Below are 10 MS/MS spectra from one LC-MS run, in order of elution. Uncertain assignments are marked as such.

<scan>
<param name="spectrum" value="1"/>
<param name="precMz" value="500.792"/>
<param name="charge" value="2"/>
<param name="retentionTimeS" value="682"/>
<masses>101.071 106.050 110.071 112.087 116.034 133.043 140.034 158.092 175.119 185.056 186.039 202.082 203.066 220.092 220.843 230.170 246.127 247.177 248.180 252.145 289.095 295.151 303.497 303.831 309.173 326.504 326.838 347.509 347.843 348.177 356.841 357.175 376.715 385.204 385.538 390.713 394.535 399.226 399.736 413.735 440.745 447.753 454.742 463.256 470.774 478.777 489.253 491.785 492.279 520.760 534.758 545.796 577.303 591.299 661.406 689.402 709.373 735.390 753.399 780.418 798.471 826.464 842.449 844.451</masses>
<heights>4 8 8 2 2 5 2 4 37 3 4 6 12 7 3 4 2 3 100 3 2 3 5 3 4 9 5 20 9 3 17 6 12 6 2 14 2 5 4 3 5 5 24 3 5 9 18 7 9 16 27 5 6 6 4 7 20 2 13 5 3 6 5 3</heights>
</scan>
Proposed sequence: unknown

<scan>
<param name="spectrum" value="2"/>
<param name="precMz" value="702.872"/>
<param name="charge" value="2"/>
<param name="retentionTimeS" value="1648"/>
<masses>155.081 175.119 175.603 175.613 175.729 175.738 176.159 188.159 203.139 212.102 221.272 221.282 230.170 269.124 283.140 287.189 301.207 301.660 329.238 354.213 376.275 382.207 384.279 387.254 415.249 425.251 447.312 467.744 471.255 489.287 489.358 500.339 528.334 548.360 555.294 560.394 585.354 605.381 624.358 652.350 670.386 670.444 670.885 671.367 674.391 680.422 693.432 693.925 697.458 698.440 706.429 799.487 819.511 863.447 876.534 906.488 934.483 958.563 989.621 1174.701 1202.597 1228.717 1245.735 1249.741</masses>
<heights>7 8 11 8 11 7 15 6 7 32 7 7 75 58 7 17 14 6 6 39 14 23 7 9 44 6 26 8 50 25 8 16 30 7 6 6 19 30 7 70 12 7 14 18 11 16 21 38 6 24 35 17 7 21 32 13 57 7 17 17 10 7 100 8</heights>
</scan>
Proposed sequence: [+229.1629]-STAYPNAPGGGIA (prob. 65%); anything else (prob. 35%)
Marked peaks:
203.139: y2
471.255: y6
489.287: b3
652.350: b4
863.447: b6
934.483: b7
1202.597: b11
624.358: a4
906.488: a7
230.170: intact tag

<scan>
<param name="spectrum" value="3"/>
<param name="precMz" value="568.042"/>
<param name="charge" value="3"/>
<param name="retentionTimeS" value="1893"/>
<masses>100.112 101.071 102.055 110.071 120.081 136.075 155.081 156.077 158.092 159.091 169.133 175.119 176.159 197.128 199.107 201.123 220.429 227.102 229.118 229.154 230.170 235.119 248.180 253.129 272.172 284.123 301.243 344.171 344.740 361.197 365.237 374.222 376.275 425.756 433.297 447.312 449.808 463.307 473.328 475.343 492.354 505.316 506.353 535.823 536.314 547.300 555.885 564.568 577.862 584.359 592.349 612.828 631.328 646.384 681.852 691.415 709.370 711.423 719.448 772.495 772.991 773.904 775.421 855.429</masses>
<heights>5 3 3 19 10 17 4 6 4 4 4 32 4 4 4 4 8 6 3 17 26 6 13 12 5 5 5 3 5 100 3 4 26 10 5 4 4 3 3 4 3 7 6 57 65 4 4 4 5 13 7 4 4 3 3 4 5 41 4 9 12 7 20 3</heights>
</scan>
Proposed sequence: [+229.1629]-TK[+229.1629]PLIVTDK[+229.1629] (prob. 60%); anything else (prob. 40%)
Marked peaks:
376.275: y1
592.349: y3
691.415: y4
344.740: b2^2
449.808: b4^2
506.353: b5^2
555.885: b6^2
230.170: intact tag

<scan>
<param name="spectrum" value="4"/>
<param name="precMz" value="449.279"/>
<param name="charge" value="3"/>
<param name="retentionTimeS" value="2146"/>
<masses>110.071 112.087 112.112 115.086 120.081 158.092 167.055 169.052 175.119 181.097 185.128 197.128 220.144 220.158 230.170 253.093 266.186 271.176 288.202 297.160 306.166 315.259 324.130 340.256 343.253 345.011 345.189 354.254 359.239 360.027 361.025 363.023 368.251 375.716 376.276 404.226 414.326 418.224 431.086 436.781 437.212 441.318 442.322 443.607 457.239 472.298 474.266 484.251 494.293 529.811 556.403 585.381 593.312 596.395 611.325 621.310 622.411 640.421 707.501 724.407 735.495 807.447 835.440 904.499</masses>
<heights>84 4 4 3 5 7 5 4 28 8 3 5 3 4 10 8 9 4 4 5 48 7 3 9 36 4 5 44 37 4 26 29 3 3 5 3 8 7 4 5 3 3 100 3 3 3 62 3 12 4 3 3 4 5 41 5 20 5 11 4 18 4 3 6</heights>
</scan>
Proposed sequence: [+229.1629]-LVPT[-18.0106]LHDALR (prob. 90%)
Marked peaks:
175.119: y1
288.202: y2
359.239: y3
474.266: y4
611.325: y5
306.166: y5^2
724.407: y6
807.447: y7
404.226: y7^2
904.499: y8
343.253: b1
442.322: b2
622.411: b4
735.495: b5
436.781: b6^2
494.293: b7^2
529.811: b8^2
158.092: y1-NH3
271.176: y2-NH3
457.239: y4-NH3
593.312: y5-H2O
297.160: y5-H2O^2
315.259: a1
414.326: a2
707.501: a5
181.097: int. PT[-18.0106]
185.128: int. AL
197.128: int. VP
253.093: int. HD
324.130: int. HDA
437.212: int. LHDA
110.071: imm(H)
112.087: imm(R-NH3)
230.170: intact tag

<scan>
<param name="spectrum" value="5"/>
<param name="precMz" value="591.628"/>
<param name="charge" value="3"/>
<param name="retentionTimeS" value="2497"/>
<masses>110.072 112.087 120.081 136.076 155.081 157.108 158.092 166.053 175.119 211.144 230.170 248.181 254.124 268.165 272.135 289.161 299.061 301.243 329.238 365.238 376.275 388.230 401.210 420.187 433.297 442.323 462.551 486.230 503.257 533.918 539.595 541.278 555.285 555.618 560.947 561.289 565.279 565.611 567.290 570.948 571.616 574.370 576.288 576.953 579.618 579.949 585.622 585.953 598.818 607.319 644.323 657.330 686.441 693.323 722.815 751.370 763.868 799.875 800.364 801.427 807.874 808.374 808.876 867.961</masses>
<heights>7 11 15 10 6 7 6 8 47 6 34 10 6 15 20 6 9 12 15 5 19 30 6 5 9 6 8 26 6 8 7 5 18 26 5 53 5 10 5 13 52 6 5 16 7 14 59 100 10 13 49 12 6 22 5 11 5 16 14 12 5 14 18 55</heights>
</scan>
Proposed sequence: none found

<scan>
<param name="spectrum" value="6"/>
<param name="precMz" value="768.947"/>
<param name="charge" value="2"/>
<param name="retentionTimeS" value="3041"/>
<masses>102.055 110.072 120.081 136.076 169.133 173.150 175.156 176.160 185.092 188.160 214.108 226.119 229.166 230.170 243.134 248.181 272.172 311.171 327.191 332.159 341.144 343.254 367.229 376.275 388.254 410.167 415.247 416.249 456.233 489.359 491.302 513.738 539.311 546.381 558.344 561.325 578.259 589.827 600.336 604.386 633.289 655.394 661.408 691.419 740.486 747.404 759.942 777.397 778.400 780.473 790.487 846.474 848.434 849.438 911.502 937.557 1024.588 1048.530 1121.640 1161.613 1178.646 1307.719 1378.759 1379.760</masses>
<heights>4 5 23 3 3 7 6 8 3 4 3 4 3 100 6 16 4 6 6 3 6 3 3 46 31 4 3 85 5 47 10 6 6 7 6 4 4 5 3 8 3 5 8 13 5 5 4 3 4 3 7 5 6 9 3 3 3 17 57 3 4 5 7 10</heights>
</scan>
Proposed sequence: [+229.1629]-WPSFVSDIK[+229.1629] (prob. 99%)
Marked peaks:
376.275: y1
489.359: y2
604.386: y3
691.419: y4
790.487: y5
937.557: y6
1024.588: y7
1121.640: y8
561.325: y8^2
416.249: b1
600.336: b3
747.404: b4
846.474: b5
1048.530: b7
1161.613: b8
388.254: a1
759.942: prec-H2O^2
185.092: int. PS
332.159: int. PSF
633.289: int. PSFVSD
120.081: imm(F)
230.170: intact tag

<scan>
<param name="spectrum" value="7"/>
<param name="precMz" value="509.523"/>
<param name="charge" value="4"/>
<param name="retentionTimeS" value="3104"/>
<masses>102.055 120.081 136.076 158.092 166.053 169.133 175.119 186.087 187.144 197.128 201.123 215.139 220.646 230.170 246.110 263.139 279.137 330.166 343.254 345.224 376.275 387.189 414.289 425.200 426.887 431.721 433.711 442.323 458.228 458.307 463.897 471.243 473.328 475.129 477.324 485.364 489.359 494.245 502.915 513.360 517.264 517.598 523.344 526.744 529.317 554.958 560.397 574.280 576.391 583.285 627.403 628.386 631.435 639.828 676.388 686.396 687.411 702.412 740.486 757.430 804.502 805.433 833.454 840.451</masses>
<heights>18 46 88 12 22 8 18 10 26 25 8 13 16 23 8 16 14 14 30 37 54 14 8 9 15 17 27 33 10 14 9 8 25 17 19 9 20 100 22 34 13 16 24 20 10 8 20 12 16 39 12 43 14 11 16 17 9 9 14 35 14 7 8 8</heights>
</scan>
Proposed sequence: [+229.1629]-LVADELLADQGNALGIR + a calcium ion in place of two protons (+37.947 Da) (site open) (prob. 90%)
Marked peaks:
175.119: y1
345.224: y3
458.307: y4
526.744: y10^2
583.285: y11^2
639.828: y12^2
343.254: b1
442.323: b2
513.360: b3
628.386: b4
757.430: b5
158.092: y1-NH3
574.280: y11-H2O^2
485.364: a3
471.243: int. DELL
102.055: imm(E)
230.170: intact tag

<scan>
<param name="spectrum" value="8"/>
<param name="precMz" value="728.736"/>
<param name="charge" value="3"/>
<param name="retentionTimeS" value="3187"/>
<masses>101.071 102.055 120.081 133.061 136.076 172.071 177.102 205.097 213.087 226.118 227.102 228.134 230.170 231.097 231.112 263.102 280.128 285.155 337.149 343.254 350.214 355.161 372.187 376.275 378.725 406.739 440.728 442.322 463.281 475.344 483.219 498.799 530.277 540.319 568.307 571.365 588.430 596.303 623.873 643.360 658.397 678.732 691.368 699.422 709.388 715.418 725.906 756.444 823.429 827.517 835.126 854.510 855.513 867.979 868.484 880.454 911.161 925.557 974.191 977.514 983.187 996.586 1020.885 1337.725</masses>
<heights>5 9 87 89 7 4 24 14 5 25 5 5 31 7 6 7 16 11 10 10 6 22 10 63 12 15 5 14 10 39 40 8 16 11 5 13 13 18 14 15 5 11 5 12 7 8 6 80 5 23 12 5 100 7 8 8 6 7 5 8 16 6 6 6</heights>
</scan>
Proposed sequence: [+229.1629]-LVEQGVPQEQIINGIGFN (prob. 99%)
Marked peaks:
133.061: y1
280.128: y2
337.149: y3
343.254: b1
442.322: b2
571.365: b3
699.422: b4
756.444: b5
855.513: b6
1337.725: b10
263.102: y2-NH3
827.517: a6
172.071: int. NG
177.102: int. GF-CO
205.097: int. GF
226.118: int. PQ
228.134: int. IN
285.155: int. QGV
355.161: int. PQE
483.219: int. PQEQ
596.303: int. PQEQI
709.388: int. PQEQII
101.071: imm(Q)
102.055: imm(E)
120.081: imm(F)
230.170: intact tag

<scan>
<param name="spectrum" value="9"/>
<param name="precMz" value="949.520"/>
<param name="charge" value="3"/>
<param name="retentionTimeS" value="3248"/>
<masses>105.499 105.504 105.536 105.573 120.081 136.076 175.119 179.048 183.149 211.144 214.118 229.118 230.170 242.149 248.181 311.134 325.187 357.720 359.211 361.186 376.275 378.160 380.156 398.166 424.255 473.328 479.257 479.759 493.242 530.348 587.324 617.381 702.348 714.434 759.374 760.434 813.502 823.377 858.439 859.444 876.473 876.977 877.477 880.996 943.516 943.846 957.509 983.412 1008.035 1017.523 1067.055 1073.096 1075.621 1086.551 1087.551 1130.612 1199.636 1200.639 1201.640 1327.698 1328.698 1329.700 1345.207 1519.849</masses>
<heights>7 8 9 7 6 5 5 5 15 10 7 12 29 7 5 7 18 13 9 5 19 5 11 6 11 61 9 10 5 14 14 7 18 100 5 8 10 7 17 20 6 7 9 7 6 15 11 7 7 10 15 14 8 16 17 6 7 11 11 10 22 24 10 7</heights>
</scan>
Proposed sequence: unassigned

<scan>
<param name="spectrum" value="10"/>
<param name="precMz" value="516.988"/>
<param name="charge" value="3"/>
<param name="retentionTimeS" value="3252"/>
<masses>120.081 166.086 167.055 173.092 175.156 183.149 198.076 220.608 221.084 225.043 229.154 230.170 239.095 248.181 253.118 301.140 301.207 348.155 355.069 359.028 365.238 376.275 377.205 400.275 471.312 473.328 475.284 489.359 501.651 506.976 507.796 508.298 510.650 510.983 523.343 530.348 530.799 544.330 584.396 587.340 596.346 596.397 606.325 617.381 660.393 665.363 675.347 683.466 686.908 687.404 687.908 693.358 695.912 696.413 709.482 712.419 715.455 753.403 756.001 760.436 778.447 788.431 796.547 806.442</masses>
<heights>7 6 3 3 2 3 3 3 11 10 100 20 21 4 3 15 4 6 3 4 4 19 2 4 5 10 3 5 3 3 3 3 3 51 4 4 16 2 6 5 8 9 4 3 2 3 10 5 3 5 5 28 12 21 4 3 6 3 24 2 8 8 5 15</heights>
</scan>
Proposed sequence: [+229.1629]-AVALVLPELK[+229.1629] and a calcium ion in place of two protons (+37.947 Da), position not fixed by the fragments (prob. 75%); anything else (prob. 25%)
Marked peaks:
376.275: y1
489.359: y2
753.403: y4
377.205: y4^2
301.207: b1
400.275: b2
471.312: b3
584.396: b4
683.466: b5
796.547: b6
510.983: prec-H2O^3
230.170: intact tag

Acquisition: Origin (species): Oceanidesulfovibrio marinus. Recorded for this sample: run type: fraction series; strain: CS1; material: cells. The proteins underwent trypsin digestion. Mass spectrometer Q Exactive Plus, fragmentation HCD.